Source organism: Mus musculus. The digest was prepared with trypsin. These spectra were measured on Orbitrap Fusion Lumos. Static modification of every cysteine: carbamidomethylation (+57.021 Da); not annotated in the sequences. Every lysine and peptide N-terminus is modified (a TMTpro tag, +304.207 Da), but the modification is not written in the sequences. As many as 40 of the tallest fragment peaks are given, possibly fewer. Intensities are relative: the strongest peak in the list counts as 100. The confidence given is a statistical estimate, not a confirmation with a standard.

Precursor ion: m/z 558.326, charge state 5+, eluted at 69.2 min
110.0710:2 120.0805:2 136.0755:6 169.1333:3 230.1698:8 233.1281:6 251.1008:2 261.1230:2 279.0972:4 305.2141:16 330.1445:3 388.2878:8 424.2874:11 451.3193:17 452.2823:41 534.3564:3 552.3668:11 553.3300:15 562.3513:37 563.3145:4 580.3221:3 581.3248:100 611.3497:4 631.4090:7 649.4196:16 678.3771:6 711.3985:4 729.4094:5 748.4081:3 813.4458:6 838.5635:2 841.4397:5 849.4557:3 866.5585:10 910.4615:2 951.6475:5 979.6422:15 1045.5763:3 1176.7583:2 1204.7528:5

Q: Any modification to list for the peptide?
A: None to report.

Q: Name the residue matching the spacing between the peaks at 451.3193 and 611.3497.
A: The difference is 160.0304, which corresponds to cysteine (C) with carbamidomethylation, residue mass 160.0306.

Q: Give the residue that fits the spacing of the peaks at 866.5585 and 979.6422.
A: A residue mass of 113.0841, that of leucine or isoleucine (L/I), matches the observed gap of 113.0837.

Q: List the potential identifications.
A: {"EKLPQPVQVDPVTHCK": 0.99}

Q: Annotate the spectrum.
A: 110.0710 H immonium, 305.2141 tag ion, 451.3193 y1, 611.3497 y2, 748.4081 y3, 838.5635 a2, 849.4557 y4, 866.5585 b2, 951.6475 a3, 979.6422 b3, 1045.5763 y6, 1176.7583 a5, 1204.7528 b5

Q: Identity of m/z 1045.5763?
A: mz=1045.5763; ion=y6; description=the last 6 residues (PVTHCK), charge 1+

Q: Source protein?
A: Integrin beta-1 (Itgb1, P09055), residues 677 to 692.